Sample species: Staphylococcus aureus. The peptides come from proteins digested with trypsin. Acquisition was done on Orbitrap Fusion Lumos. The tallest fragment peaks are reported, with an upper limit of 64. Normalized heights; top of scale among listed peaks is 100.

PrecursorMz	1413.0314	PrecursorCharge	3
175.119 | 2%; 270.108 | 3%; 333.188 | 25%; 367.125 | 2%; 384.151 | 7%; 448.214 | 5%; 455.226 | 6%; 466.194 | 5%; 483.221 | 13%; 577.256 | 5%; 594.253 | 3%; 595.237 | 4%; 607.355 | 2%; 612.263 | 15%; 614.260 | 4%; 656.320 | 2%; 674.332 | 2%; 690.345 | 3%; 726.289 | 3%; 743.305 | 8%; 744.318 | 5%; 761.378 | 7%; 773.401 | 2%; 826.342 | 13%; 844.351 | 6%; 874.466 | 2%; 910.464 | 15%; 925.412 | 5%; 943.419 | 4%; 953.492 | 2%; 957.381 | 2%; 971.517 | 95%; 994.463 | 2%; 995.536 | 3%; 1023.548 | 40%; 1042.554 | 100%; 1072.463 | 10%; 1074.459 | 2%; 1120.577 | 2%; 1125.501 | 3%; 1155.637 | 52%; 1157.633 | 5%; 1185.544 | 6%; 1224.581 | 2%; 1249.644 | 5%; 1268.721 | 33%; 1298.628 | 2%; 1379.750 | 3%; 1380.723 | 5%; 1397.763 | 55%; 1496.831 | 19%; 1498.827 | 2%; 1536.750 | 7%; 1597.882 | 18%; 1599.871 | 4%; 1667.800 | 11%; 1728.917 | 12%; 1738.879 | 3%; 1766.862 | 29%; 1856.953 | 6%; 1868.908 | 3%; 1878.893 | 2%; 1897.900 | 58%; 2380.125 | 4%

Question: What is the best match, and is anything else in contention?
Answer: TTDVTGVVHLPEGTEMVMPGDNVEMTVELIAPIAIEDGTR (99%)

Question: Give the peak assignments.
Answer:
y1	175.119
y3	333.188
y4	448.214
y5	577.256
y6	690.345
y7	761.378
y8	874.466
y9	971.517
y10	1042.554
y11	1155.637
y12	1268.721
y13	1397.763
y14	1496.831
y15	1597.882
y16	1728.917
b7	674.332
b8	773.401
b9	910.464
b10	1023.548
b12	1249.644
b15	1536.750
b16	1667.800
b17	1766.862
b18	1897.900
b23	2380.125
y13-H2O	1379.750
y13-NH3	1380.723
b7-H2O	656.320
a17	1738.879
internal PGD	270.108
internal PGDN	384.151
internal PGDNV	483.221
internal PGDNVE	612.263

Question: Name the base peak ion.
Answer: The peak at m/z 1042.554 comes from y10, that is, the last 10 residues (APIAIEDGTR), charge 1+.

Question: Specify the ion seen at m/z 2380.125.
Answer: Assignment for m/z 2380.125: b23, i.e. the first 23 residues (TTDVTGVVHLPEGTEMVMPGDNV), charge 1+.

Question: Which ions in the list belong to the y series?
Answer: y1, y3, y4, y5, y6, y7, y8, y9, y10, y11, y12, y13, y14, y15 and y16.

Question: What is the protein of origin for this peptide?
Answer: Elongation factor Tu (tuf, P64028), residues 335 to 374.